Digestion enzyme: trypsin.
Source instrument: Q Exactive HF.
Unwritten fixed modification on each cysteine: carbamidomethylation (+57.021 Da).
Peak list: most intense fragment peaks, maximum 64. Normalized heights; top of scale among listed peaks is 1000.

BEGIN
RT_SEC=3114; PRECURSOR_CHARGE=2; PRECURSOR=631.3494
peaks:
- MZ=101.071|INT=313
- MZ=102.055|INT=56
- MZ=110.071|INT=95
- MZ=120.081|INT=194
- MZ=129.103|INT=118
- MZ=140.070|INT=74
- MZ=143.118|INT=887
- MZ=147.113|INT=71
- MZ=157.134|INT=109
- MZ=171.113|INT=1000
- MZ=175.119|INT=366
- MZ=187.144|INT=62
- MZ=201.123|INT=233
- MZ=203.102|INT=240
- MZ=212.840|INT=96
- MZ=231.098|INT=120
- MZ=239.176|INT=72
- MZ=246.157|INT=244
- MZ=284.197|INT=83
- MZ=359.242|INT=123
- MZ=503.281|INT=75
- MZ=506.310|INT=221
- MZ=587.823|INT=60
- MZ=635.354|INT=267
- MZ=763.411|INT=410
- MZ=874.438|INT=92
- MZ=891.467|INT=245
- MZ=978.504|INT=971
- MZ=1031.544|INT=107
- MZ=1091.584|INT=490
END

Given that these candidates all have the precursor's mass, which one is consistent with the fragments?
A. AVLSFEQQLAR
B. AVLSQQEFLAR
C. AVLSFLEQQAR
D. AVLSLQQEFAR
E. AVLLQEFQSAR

B.

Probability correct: 0.99
Explained peaks:
mz,ion
175.119,y1
246.157,y2
359.242,y3
506.310,y4
635.354,y5
763.411,y6
891.467,y7
978.504,y8
1091.584,y9
171.113,b2
284.197,b3
874.438,y7-NH3
143.118,a2
201.123,int LS
101.071,imm Q
102.055,imm E
120.081,imm F